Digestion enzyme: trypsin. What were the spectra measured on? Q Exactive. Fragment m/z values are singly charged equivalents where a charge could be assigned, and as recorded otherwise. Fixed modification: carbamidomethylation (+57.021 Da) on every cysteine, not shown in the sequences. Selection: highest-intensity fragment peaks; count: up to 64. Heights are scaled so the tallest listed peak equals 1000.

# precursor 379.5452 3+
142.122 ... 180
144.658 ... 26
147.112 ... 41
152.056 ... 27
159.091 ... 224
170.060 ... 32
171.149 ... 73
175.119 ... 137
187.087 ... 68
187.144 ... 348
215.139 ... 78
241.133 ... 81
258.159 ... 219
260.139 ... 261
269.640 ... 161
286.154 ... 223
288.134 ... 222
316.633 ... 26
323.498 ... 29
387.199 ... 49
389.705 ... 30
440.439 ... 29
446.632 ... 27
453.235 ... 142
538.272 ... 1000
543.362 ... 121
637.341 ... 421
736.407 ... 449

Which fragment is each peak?
| m/z | ion |
|---|---|
| 175.119 | y1 +R |
| 538.272 | y4 +PHE |
| 269.640 | y4 2+ |
| 637.341 | y5 +V |
| 736.407 | y6 +V |
| 215.139 | b2 +IT |
| 286.154 | y2-H2O |
| 453.235 | y7-NH3 2+ |
| 187.144 | a2 |
| 260.139 | int TW-CO |
| 288.134 | int TW |
| 387.199 | int TWV |
| 159.091 | W immonium |

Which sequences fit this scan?
ITWVVPHER
Match confidence: 99%

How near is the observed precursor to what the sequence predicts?
Expected m/z 379.5452; deviation -0.1 ppm.

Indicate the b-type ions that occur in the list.
b2.

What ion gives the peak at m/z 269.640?
m/z 269.640 is y4 2+: the last 4 residues (PHER), charge 2+.